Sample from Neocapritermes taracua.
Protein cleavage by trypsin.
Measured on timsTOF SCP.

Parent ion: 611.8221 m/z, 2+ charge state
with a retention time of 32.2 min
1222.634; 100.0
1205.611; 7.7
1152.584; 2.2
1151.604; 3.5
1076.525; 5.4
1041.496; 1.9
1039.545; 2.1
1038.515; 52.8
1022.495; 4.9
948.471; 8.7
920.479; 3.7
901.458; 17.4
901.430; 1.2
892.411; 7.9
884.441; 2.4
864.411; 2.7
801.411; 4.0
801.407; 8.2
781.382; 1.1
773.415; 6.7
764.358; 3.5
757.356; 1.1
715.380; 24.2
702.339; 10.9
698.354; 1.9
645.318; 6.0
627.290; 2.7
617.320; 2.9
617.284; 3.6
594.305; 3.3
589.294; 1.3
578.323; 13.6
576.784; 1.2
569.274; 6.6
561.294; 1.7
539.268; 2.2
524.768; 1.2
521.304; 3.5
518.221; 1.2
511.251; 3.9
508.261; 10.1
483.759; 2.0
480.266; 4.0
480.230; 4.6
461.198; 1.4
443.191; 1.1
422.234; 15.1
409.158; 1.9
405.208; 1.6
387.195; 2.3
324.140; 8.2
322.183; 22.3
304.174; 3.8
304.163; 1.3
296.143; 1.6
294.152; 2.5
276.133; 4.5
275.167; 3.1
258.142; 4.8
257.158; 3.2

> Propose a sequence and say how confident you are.
  AIHWHGVFQK (99%)

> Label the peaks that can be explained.
1222.634: prec, 1038.515: y8, 715.380: y6, 322.183: b3, 901.458: y7, 422.234: y3, 578.323: y5, 702.339: b6, 508.261: b4, 948.471: b8, 324.140: int(HW), 773.415: a7, 645.318: b5, 1076.525: b9, 258.142: y2-NH3, 480.230: int(WHGV), 276.133: int(FQ), 801.411: b7, 480.266: a4, 511.251: y8-NH3²⁺, 304.174: b3-H2O, 920.479: a8, 521.304: y4, 1151.604: y9, 257.158: y2-H2O, 275.167: y2, 617.320: a5, 294.152: int(HGV), 698.354: y6-NH3, 561.294: y5-NH3, 405.208: y3-NH3, 461.198: int(HWH), 304.163: int(GVF), 518.221: int(HWHG)